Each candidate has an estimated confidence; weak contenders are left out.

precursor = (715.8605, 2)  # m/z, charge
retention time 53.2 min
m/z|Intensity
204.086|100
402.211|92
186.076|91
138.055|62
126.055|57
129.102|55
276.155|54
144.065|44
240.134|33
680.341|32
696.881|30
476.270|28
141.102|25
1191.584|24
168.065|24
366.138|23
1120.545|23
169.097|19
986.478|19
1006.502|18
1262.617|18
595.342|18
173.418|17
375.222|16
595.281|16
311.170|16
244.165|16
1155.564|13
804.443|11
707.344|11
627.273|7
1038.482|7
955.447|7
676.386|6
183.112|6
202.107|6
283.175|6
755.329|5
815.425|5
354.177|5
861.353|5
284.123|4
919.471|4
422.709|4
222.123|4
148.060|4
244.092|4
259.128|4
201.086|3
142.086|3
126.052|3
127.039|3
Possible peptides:
1. APAANSDQTVTVKE (confidence 0.99)
Mods: none; Monoisotopic mass: 1429.7049 Da; Mass error: +1.1 ppm; Explained intensity: 36%; Bonds covered: 12 of 13; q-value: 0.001; Organism: Homo sapiens; Measured neutral mass: 1429.706 Da; Peptide ends: one end was not made by the enzyme
Peak labels: [(276.155, "y2"), (240.134, "b3"), (680.341, "y13²⁺"), (476.270, "y4"), (141.102, "a2"), (1191.584, "y11"), (1120.545, "y10"), (169.097, "b2"), (1006.502, "y9"), (1262.617, "y12"), (375.222, "y3"), (311.170, "b4"), (1155.564, "b12"), (804.443, "y7"), (707.344, "precursor-NH3²⁺"), (627.273, "b7"), (1038.482, "b11-H2O"), (955.447, "b10"), (676.386, "y6"), (283.175, "a4"), (755.329, "b8"), (354.177, "int PAAN"), (919.471, "y8"), (222.123, "b3-H2O"), (148.060, "y1"), (259.128, "y2-NH3")]

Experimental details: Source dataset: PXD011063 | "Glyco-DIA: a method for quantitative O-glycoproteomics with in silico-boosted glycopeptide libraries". Source organism: Homo sapiens. Serum digested with trypsin after RapiGest, reduction and alkylation; C18 cleanup; neuraminidase desialylation; Jacalin lectin weak affinity chromatography for T/Tn glycopeptides; high-pH fractionation; Orbitrap Fusion HCD DDA. Sample details: material: serum; depletion: top 12 abundant proteins depleted; extract: Jacalin lectin enrichment (T/Tn glycopeptides), high-pH fractionated. Enzymatic digestion was performed using trypsin. The peptide ions were fragmented by HCD; the mass spectrometer was Orbitrap Fusion.